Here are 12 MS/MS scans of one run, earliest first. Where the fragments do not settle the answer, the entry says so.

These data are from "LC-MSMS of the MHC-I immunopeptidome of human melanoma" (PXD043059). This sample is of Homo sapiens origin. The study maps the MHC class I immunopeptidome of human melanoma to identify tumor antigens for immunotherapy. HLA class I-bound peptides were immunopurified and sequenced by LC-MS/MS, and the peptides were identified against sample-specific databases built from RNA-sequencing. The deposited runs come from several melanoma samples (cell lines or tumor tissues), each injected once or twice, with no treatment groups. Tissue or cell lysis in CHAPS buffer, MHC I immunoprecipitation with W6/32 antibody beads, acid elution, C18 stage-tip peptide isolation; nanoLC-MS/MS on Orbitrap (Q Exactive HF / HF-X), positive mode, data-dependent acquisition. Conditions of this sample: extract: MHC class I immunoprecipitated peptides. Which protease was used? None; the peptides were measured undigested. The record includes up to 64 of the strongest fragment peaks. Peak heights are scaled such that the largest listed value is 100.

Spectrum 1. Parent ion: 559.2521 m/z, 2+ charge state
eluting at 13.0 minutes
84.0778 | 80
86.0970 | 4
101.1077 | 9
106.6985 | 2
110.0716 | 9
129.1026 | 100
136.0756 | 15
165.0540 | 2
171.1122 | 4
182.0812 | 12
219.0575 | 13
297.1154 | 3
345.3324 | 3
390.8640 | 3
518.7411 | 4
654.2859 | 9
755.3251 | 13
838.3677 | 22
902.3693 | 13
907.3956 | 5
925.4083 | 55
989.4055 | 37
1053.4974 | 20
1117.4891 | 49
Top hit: KSM(+15.99)TSRDNY
Estimated confidence: 99%
Mass error: +2.4 ppm
Protein match: RNA demethylase ALKBH5 (ALKBH5, Q6P6C2)
Location: 15-23
Taxon: Homo sapiens
Residues the ladder does not order: S5-N8
What each peak is: 101.1077 a1 | 136.0756 imm(Y) | 182.0812 y1 | 654.2859 y5 | 755.3251 y6 | 838.3677 y7-CH4SO | 902.3693 y7 | 925.4083 y8-CH4SO | 989.4055 y8 | 1117.4891 prec

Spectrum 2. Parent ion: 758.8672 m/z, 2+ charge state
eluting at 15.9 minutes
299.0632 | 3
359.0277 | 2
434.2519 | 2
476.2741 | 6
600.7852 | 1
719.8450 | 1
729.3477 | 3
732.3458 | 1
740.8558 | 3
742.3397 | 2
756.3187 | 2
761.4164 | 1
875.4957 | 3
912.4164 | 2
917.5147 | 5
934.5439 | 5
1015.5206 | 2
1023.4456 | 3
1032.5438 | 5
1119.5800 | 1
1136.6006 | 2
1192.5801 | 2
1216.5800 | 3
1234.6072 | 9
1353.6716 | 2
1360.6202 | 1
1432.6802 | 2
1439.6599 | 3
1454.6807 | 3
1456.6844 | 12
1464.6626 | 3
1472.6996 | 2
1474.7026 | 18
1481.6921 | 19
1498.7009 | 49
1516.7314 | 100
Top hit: RYRERRDSDTY
Estimated confidence: 90%
Mass error: +1.3 ppm
Protein match: Dual specificity protein kinase CLK3 (CLK3, P49761)
Location: 60-70
Taxon: Homo sapiens
Residues the ladder does not order: Y2-R3, T10-Y11
What each peak is: 476.2741 b3 | 756.3187 y6 | 761.4164 b5 | 912.4164 y7 | 917.5147 b6 | 1015.5206 b7-NH3 | 1023.4456 y8-H2O | 1032.5438 b7 | 1119.5800 b8 | 1216.5800 b9-H2O | 1234.6072 b9 | 1360.6202 y10 | 1516.7314 prec

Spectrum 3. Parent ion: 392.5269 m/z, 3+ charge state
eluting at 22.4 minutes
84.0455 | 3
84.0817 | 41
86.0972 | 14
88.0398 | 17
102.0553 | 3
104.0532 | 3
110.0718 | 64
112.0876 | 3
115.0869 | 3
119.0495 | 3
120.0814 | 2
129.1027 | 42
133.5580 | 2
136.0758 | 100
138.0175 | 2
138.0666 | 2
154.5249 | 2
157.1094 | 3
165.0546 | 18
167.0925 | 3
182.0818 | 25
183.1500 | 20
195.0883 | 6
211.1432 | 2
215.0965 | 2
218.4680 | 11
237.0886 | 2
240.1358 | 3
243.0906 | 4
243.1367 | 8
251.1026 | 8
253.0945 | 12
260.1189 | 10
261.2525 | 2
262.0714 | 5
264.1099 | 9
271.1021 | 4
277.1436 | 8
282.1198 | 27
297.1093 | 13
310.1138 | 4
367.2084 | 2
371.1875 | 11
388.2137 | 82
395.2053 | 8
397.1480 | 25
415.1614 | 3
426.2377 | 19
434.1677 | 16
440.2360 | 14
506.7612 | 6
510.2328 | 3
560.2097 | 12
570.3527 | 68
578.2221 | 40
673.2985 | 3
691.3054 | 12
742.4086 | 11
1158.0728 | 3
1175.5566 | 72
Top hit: RCKPISGHDY
Estimated confidence: 99%
Mass error: +3.0 ppm
Protein match: T cell receptor beta variable 12-4 (TRBV12-4, A0A0B4J2E0)
Location: 41-50
Taxon: Homo sapiens
Residues the ladder does not order: S6-G7
What each peak is: 84.0817 imm(K-NH3) | 86.0972 imm(L/I) | 88.0398 imm(D) | 110.0718 imm(H) | 112.0876 imm(R-NH3) | 136.0758 imm(Y) | 167.0925 internal-GH-CO | 182.0818 y1 | 183.1500 internal-PI-CO | 195.0883 internal-GH | 211.1432 internal-PI | 243.0906 b2-NH3 | 243.1367 b4++ | 253.0945 internal-HD | 260.1189 b2 | 264.1099 internal-SGH-H2O | 282.1198 internal-SGH | 297.1093 y2 | 310.1138 internal-GHD | 371.1875 b3-NH3 | 388.2137 b3 | 395.2053 internal-ISGH | 397.1480 internal-SGHD | 434.1677 y3 | 440.2360 b8++ | 510.2328 y9++ | 560.2097 y5-H2O | 578.2221 y5 | 673.2985 y6-H2O | 691.3054 y6 | 742.4086 b7

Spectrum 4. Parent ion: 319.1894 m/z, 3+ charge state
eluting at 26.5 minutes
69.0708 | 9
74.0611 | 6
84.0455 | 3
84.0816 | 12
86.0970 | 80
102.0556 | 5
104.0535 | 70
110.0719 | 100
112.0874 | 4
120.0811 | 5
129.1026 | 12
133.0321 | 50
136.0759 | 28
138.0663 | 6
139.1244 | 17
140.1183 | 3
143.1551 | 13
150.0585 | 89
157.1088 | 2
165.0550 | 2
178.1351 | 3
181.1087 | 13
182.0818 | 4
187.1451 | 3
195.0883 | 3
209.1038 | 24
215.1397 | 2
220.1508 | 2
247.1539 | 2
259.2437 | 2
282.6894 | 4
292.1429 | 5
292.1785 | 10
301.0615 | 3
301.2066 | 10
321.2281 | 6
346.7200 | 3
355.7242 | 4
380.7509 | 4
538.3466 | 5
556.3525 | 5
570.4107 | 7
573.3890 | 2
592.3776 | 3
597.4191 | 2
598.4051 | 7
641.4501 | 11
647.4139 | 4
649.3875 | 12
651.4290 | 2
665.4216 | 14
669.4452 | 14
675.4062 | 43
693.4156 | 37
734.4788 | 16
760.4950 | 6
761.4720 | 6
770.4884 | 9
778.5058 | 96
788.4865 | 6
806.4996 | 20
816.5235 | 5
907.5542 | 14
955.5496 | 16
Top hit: HAKRVTIM
Estimated confidence: 98%
Mass error: +3.2 ppm
Residues the ladder does not order: H1-A2, K3-R4, V5-T6
What each peak is: 74.0611 imm(T) | 84.0816 imm(K-NH3) | 86.0970 imm(L/I) | 104.0535 imm(M) | 110.0719 imm(H) | 112.0874 imm(R-NH3) | 150.0585 y1 | 181.1087 a2 | 187.1451 internal-TI-CO | 209.1038 b2 | 215.1397 internal-TI | 247.1539 b4++ | 665.4216 a6 | 675.4062 b6-H2O | 693.4156 b6 | 778.5058 a7 | 788.4865 b7-H2O | 806.4996 b7 | 955.5496 prec

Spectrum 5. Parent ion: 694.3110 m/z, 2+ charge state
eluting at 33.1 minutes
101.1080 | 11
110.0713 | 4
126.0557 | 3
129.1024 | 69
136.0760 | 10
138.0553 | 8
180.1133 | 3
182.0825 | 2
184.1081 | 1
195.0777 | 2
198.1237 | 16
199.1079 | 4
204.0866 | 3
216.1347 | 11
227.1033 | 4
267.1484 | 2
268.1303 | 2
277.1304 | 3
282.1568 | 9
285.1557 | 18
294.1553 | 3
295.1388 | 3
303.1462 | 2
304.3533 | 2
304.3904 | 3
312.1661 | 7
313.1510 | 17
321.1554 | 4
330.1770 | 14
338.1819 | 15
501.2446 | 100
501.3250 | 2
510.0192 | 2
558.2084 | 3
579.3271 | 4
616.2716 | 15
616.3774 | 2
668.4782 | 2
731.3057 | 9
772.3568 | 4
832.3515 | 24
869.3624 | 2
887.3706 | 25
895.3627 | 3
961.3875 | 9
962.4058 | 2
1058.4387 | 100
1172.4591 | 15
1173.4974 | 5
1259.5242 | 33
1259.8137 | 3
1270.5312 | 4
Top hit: KSNPETDDYRY
Estimated confidence: 99%
Mass error: +1.6 ppm
Protein match: Sec1 family domain-containing protein 1 (SCFD1, Q8WVM8)
Location: 558-568
Taxon: Homo sapiens
Residues the ladder does not order: none
What each peak is: 101.1080 a1 | 136.0760 imm(Y) | 182.0825 y1 | 198.1237 b2-H2O | 199.1079 b2-NH3 | 216.1347 b2 | 227.1033 internal-PE | 312.1661 b3-H2O | 313.1510 b3-NH3 | 321.1554 y2-NH3 | 330.1770 b3 | 338.1819 y2 | 501.2446 y3 | 616.2716 y4 | 731.3057 y5 | 772.3568 b7 | 832.3515 y6 | 869.3624 b8-H2O | 887.3706 b8 | 961.3875 y7 | 1058.4387 y8 | 1259.5242 y10

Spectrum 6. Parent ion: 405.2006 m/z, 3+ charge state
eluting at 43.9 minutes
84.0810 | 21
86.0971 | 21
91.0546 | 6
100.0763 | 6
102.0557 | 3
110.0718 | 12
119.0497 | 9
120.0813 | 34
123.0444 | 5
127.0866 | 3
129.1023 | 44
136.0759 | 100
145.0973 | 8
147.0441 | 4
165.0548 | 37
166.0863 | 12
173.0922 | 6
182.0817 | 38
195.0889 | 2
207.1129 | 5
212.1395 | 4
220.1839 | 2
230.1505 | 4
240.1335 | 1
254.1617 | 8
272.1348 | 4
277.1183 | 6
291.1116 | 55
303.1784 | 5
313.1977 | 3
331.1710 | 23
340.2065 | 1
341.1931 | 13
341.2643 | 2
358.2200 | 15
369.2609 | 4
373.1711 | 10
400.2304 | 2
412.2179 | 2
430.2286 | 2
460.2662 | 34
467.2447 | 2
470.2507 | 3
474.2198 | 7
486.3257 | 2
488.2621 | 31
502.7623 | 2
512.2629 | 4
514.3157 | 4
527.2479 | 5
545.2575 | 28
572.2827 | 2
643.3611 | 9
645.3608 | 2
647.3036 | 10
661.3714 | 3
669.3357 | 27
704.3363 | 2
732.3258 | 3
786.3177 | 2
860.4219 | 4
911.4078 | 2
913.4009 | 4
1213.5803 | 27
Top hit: ATKEDPRSFY
Estimated confidence: 99%
Mass error: +2.0 ppm
Protein match: Cytoplasmic dynein 1 heavy chain 1 (DYNC1H1, Q14204)
Location: 4627-4636
Taxon: Homo sapiens
Residues the ladder does not order: A1-T2, R7-F9
What each peak is: 84.0810 imm(K-NH3) | 102.0557 imm(E) | 120.0813 imm(F) | 136.0759 imm(Y) | 145.0973 a2 | 173.0922 b2 | 182.0817 y1 | 341.1931 internal-PRS | 373.1711 internal-KED | 412.2179 b4-H2O | 430.2286 b4 | 474.2198 internal-TKED | 488.2621 internal-PRSF | 527.2479 b5-H2O | 545.2575 b5 | 572.2827 y4 | 669.3357 y5 | 913.4009 y7 | 1213.5803 prec

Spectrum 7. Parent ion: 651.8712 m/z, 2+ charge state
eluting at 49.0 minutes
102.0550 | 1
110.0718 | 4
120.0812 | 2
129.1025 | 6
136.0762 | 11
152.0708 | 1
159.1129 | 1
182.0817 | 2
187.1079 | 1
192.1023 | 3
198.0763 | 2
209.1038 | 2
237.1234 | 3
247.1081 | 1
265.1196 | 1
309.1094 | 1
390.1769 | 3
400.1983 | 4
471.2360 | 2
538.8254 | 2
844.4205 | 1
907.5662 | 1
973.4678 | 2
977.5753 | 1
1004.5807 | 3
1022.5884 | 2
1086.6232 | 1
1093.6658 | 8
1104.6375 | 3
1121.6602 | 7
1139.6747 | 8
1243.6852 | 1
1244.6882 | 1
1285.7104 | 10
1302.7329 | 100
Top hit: RIRAKFYSVY
Estimated confidence: 60%
What each peak is: 120.0812 imm(F) | 136.0762 imm(Y) | 182.0817 y1 | 1004.5807 b8-H2O | 1022.5884 b8 | 1093.6658 a9 | 1104.6375 b9-NH3 | 1121.6602 b9 | 1302.7329 prec

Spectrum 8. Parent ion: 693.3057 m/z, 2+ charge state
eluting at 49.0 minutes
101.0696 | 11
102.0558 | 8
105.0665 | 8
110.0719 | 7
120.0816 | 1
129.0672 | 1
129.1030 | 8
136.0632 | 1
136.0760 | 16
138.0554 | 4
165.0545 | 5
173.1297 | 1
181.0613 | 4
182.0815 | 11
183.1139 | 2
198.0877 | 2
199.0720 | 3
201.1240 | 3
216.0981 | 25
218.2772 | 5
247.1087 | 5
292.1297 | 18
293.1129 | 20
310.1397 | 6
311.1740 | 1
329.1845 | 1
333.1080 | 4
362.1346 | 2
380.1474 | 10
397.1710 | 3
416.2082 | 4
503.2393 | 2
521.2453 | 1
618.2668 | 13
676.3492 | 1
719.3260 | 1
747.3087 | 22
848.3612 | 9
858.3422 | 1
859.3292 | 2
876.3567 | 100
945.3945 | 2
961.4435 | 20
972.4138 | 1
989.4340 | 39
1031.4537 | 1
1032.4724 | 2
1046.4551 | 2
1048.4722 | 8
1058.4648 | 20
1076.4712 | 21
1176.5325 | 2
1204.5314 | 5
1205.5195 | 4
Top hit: RQMSDEELSQY
Estimated confidence: 99%
Mass error: +2.9 ppm
Protein match: Phosphatidylinositol 4,5-bisphosphate 3-kinase catalytic subunit beta isoform (PIK3CB, P42338)
Location: 628-638
Taxon: Homo sapiens
Residues the ladder does not order: R1-M3
What each peak is: 101.0696 imm(Q) | 102.0558 imm(E) | 136.0760 imm(Y) | 173.1297 internal-LS-CO | 182.0815 y1 | 183.1139 internal-LS-H2O | 198.0877 internal-SQ-H2O | 201.1240 internal-LS | 216.0981 internal-SQ | 292.1297 y2-H2O | 293.1129 y2-NH3 | 310.1397 y2 | 311.1740 internal-LSQ-H2O | 329.1845 internal-LSQ | 380.1474 y3-NH3 | 397.1710 y3 | 416.2082 b3 | 503.2393 b4 | 618.2668 b5 | 747.3087 b6 | 848.3612 a7 | 858.3422 b7-H2O | 859.3292 b7-NH3 | 876.3567 b7 | 961.4435 a8 | 972.4138 b8-NH3 | 989.4340 b8 | 1048.4722 a9 | 1058.4648 b9-H2O | 1076.4712 b9 | 1176.5325 a10 | 1204.5314 b10

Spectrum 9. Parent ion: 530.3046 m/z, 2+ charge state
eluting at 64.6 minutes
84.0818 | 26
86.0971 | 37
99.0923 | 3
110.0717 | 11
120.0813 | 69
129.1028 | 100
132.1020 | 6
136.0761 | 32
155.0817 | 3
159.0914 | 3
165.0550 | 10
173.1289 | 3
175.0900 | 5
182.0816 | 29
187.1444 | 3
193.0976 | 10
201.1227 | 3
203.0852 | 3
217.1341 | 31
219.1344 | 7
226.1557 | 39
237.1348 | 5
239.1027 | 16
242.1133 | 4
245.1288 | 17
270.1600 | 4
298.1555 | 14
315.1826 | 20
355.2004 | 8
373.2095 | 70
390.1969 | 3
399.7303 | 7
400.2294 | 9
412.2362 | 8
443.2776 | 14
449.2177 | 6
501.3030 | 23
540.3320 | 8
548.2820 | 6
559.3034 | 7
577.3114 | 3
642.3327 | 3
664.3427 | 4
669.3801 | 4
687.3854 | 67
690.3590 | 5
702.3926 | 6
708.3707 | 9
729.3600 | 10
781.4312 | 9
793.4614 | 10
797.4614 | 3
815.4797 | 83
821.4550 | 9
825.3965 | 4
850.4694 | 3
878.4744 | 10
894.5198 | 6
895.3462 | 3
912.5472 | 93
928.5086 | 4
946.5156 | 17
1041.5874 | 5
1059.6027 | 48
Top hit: FPKWKPGSL
Estimated confidence: 99%
Mass error: +3.2 ppm
Protein match: Cyclin-dependent kinase 1 (CDK1, P06493)
Location: 241-249
Taxon: Homo sapiens
Residues the ladder does not order: F1-P2, K3-W4, P6-G7
What each peak is: 84.0818 imm(K-NH3) | 86.0971 imm(L/I) | 120.0813 imm(F) | 132.1020 y1 | 155.0817 internal-PG | 159.0914 imm(W) | 201.1227 y2-H2O | 217.1341 a2 | 219.1344 y2 | 226.1557 internal-PK | 242.1133 internal-PGS | 245.1288 b2 | 315.1826 internal-KW | 355.2004 y4-H2O | 373.2095 y4 | 399.7303 y7-NH3++ | 412.2362 b7-H2O++ | 443.2776 internal-KWK | 501.3030 y5 | 540.3320 internal-PKWK | 559.3034 b4 | 797.4614 y7-H2O | 815.4797 y7 | 894.5198 y8-H2O | 928.5086 b8 | 1059.6027 prec

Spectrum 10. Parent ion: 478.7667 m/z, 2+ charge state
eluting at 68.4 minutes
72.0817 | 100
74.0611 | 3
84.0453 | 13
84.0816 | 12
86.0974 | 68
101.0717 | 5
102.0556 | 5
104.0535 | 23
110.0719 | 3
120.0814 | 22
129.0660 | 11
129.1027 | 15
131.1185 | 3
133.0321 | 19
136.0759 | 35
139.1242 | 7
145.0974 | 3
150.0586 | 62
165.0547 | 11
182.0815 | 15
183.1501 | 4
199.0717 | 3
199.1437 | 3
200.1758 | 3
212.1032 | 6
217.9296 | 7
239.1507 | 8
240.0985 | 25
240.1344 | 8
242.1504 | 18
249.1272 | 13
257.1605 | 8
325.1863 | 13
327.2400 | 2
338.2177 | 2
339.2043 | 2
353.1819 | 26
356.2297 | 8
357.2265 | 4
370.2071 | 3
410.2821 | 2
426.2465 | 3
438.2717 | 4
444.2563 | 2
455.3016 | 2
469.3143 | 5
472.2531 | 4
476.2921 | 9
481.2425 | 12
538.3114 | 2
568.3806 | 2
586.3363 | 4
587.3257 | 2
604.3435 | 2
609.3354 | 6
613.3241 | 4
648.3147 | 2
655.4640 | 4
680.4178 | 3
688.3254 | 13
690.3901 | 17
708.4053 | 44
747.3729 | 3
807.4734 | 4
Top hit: (-17.03)-QQIQKVVM
Estimated confidence: 99%
Mass error: +2.9 ppm
Protein match: Eukaryotic initiation factor 4A-I (EIF4A1, P60842)
Location: 114-121
Taxon: Homo sapiens
Residues the ladder does not order: Q1-Q2
What each peak is: 72.0817 imm(V) | 84.0453 a1 | 84.0816 imm(K-NH3) | 86.0974 imm(L/I) | 101.0717 imm(Q) | 104.0535 imm(M) | 150.0586 y1 | 199.1437 internal-VV | 212.1032 a2 | 240.0985 b2 | 242.1504 internal-QI | 249.1272 y2 | 257.1605 internal-QK | 325.1863 a3 | 327.2400 internal-KVV | 353.1819 b3 | 356.2297 internal-QKV | 370.2071 internal-QIQ | 455.3016 internal-QKVV | 469.3143 internal-IQKV | 476.2921 y4 | 481.2425 b4 | 587.3257 y5-NH3 | 604.3435 y5 | 609.3354 b5 | 690.3901 b6-H2O | 708.4053 b6 | 807.4734 b7
Likely interfering peptide: RSLSEDVRFYY, 3+, precursor 478.91. Ions: 182.0815 y1 | 357.2265 b3 | 444.2563 b4 | 648.3147 y4 | 688.3254 b6

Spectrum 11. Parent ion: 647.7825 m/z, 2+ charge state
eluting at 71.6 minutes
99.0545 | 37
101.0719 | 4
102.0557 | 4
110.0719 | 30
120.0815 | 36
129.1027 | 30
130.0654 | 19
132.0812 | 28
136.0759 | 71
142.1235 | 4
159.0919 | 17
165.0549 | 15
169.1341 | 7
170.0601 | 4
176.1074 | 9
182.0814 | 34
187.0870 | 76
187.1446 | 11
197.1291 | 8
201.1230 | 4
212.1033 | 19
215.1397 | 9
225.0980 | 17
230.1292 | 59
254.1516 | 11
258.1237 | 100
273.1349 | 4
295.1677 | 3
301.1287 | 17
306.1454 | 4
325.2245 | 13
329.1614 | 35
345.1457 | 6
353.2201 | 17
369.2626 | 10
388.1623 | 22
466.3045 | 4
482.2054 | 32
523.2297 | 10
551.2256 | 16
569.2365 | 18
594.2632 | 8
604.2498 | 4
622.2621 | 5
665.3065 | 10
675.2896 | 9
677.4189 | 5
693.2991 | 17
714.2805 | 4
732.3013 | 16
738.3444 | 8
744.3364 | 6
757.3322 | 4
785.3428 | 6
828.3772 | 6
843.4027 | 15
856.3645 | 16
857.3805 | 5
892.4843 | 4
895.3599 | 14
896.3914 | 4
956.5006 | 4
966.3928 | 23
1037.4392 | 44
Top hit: AWAAYYSHYY
Estimated confidence: 99%
Mass error: +3.8 ppm
Protein match: Far upstream element-binding protein 2 (KHSRP, Q92945)
Location: 575-584
Taxon: Homo sapiens
Residues the ladder does not order: A1-W2
What each peak is: 110.0719 imm(H) | 136.0759 imm(Y) | 159.0919 imm(W) | 182.0814 y1 | 225.0980 internal-SH | 230.1292 a2 | 258.1237 b2 | 273.1349 internal-HY-CO | 301.1287 internal-HY | 306.1454 internal-AAY | 329.1614 b3 | 345.1457 y2 | 388.1623 internal-YSH | 482.2054 y3 | 551.2256 y4-H2O | 569.2365 y4 | 732.3013 y5 | 895.3599 y6 | 966.3928 y7 | 1037.4392 y8

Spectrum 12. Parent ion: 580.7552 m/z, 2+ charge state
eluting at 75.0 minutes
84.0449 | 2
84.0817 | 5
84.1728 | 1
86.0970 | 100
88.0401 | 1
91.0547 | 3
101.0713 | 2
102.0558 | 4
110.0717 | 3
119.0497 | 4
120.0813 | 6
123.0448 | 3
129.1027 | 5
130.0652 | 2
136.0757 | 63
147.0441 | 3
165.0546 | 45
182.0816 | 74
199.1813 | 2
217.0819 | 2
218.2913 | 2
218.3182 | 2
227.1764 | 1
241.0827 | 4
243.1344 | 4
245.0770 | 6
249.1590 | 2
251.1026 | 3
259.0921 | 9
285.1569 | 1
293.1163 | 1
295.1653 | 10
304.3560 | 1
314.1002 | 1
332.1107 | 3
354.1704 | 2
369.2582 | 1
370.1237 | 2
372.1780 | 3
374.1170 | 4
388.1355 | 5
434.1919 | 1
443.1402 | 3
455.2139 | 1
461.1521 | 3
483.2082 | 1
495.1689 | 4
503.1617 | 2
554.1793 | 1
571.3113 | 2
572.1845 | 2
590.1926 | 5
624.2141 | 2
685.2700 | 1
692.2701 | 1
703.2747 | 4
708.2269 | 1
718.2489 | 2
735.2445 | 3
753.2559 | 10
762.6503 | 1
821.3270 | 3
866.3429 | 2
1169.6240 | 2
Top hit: YSDEEELLY
Estimated confidence: 99%
Mass error: +3.2 ppm
Protein match: Spermatogenesis-associated protein 7 (SPATA7, Q9P0W8)
Location: 359-367
Taxon: Homo sapiens
Residues the ladder does not order: Y1-S2, D3-E4
What each peak is: 84.0449 imm(E-H2O) | 86.0970 imm(L/I) | 88.0401 imm(D) | 102.0558 imm(E) | 136.0757 imm(Y) | 182.0816 y1 | 199.1813 internal-LL-CO | 217.0819 internal-DE-CO | 227.1764 internal-LL | 241.0827 internal-EE-H2O | 243.1344 internal-EL | 245.0770 internal-DE | 251.1026 b2 | 259.0921 internal-EE | 295.1653 y2 | 314.1002 internal-SDE-H2O | 332.1107 internal-SDE | 370.1237 internal-EEE-H2O | 372.1780 internal-EEL | 374.1170 internal-DEE | 388.1355 internal-EEE | 461.1521 internal-SDEE | 495.1689 b4 | 503.1617 internal-DEEE | 624.2141 b5 | 735.2445 b6-H2O | 753.2559 b6 | 866.3429 b7